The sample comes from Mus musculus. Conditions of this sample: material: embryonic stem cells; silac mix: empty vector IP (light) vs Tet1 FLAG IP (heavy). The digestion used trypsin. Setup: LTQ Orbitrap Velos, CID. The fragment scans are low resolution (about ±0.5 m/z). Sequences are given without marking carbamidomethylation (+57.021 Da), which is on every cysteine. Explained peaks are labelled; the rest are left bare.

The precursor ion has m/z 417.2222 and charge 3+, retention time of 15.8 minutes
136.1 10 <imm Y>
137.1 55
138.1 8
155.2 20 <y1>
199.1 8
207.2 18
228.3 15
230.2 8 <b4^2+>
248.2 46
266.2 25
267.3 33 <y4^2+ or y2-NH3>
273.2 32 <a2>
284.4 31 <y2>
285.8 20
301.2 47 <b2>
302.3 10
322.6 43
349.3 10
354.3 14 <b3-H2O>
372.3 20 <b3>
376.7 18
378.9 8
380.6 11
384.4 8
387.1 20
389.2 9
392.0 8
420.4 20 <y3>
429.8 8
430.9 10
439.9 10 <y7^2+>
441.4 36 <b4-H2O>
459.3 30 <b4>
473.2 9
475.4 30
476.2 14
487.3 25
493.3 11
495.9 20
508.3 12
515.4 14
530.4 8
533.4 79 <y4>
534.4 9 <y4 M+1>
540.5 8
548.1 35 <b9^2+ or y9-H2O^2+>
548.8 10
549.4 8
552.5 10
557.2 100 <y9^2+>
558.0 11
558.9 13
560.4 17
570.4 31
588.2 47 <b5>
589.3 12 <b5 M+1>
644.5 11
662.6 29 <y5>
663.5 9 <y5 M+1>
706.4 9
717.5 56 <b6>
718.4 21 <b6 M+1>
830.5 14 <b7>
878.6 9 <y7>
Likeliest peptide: HYASEEIK[Label:13C(6)15N(2)]EK[Label:13C(6)15N(2)], 99%
Bonds covered: 9 of 9
From protein: Spectrin beta chain, non-erythrocytic 1 (Sptbn1, Q62261)
Neutral mass: 1248.645 Da